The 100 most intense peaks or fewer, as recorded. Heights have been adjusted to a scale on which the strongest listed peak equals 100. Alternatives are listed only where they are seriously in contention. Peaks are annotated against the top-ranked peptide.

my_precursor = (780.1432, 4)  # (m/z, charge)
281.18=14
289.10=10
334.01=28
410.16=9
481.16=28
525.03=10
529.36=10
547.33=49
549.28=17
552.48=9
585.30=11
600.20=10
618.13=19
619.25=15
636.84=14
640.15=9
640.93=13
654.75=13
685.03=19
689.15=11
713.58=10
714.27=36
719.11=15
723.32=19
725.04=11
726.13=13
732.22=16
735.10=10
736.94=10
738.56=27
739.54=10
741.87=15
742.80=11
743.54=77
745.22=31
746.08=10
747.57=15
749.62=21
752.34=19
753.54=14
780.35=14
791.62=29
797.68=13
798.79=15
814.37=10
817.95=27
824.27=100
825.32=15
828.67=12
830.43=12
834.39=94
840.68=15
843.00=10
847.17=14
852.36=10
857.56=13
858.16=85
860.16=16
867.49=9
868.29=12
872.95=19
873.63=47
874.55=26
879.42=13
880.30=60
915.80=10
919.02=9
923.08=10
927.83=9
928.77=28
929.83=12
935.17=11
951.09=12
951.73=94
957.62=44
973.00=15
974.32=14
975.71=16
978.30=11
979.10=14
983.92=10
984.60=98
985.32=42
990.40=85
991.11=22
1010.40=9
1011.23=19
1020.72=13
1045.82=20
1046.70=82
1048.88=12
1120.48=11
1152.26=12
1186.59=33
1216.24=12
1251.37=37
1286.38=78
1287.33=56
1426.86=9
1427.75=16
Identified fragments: 334.01 = b3; 481.16 = b4; 547.33 = y6; 689.15 = y8; 726.13 = y15++; 817.95 = y17++; 834.39 = b14++ or b22+++; 858.16 = b23+++; 951.73 = y10; 990.40 = b28+++; 1286.38 = b23++
Best candidate: DAFFPFPDNIYRLAQSGVKYVAAPGGSVM (confident, 99%)
Error: +0.2 ppm | Intensity explained: 25% | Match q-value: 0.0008 | Protein: Bifunctional purine biosynthesis protein ade10 (ade10, O74928) | Taxon: Schizosaccharomyces pombe | Measured neutral mass: 3116.544 Da

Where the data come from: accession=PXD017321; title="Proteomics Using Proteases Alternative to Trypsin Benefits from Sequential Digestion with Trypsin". The biological material was derived from Schizosaccharomyces pombe OY26. Sample details: strain: oy26; material: whole cell lysate; extract: in-gel digest with AspN. The digest was prepared with Asp-N. MS2 spectra: CID, acquired on LTQ Orbitrap Elite. Fragment tolerance: 0.5 m/z.